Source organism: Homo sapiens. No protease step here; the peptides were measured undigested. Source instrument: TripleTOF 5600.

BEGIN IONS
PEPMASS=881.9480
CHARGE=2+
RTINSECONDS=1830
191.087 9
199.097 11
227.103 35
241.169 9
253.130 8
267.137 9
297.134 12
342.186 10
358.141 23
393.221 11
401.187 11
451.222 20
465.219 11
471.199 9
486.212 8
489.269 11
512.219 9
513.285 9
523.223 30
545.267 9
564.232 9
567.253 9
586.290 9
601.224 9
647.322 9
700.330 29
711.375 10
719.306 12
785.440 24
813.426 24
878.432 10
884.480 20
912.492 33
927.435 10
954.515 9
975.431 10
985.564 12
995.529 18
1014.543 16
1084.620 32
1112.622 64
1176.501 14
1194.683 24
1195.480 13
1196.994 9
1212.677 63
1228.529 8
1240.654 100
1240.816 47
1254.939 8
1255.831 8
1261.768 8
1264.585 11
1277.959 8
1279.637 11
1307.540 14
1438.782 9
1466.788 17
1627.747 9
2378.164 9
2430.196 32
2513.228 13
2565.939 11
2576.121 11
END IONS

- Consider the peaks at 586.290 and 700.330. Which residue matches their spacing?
  The spacing comes out at 114.040. That corresponds to asparagine (N), residue mass 114.043.

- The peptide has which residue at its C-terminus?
  F, phenylalanine.

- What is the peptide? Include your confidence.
  #1 DLSRNNLVTVQPEMF - 99%

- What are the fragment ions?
  358.141 -> PEM internal, 523.223 -> y(4), 586.290 -> b(5), 700.330 -> b(6), 813.426 -> b(7), 912.492 -> b(8), 995.529 -> b(9)-18, 1084.620 -> a(10), 1112.622 -> b(10), 1212.677 -> a(11), 1240.654 -> b(11), 1466.788 -> b(13)

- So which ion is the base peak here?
  What appears at m/z 1240.654 is b(11), namely the first 11 residues (DLSRNNLVTVQ), charge 1+.

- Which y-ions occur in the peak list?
  y4.

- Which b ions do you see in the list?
  b5, b6, b7, b8, b10, b11 and b13.